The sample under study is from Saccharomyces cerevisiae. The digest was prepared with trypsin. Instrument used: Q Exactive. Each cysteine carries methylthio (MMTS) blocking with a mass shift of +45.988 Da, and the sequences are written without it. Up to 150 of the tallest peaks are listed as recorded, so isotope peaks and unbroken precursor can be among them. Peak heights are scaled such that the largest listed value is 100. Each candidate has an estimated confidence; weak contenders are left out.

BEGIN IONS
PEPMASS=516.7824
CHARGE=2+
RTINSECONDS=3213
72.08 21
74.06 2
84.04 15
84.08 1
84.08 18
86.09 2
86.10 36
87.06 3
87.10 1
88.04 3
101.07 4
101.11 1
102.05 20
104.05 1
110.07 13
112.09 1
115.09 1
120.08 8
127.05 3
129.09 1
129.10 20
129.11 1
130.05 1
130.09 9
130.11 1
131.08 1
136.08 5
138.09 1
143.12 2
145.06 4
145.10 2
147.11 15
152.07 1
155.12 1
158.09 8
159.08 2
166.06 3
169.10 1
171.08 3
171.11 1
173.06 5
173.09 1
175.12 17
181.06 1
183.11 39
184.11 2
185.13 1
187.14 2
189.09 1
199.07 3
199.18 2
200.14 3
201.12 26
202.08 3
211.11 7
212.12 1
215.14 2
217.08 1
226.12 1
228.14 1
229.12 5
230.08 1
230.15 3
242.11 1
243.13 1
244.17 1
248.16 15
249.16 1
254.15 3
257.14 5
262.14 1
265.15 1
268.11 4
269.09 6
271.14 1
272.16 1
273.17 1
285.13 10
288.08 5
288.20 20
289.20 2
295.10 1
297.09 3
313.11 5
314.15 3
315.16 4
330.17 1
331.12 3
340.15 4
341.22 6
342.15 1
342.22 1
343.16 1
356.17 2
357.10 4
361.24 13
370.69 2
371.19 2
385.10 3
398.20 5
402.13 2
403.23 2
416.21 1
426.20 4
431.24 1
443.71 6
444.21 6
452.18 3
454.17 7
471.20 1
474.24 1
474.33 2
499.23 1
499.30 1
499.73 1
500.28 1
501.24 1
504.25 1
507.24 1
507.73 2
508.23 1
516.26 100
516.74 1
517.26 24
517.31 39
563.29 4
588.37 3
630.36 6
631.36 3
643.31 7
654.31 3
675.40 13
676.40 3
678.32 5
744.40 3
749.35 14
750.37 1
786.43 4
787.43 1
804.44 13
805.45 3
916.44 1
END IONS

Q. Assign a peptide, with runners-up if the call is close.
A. EVESNIITK
Probability: 99%

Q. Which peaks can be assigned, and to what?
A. 72.08 immonium V | 74.06 immonium T | 84.04 immonium E-H2O | 84.08 immonium K-NH3 | 86.10 immonium L/I | 87.06 immonium N | 87.10 immonium L/I isotope | 101.11 immonium K | 102.05 a1 | 129.10 y1-H2O | 130.09 y1-NH3 | 147.11 y1 | 201.12 a2 | 211.11 b2-H2O | 229.12 b2 | 230.15 y2-H2O | 248.16 y2 | 313.11 internal ESN-H2O | 315.16 internal SNI | 330.17 a3 | 331.12 internal ESN | 340.15 b3-H2O | 341.22 internal NII | 342.22 internal NII isotope | 361.24 y3 | 444.21 internal ESNI | 474.33 y4 | 588.37 y5 | 654.31 b6-H2O | 675.40 y6 | 676.40 y6 isotope | 786.43 y7-H2O | 787.43 y7-H2O isotope | 804.44 y7 | 805.45 y7 isotope

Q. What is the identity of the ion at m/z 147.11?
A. Ion y1 is the peak at m/z 147.11: the last residue (K), charge 1+.

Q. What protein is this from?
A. Exosome complex exonuclease DIS3 (DIS3, Q08162), residues 208 to 216.

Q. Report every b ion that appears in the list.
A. b2.

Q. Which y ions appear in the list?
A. y1, y2, y3, y4, y5, y6 and y7.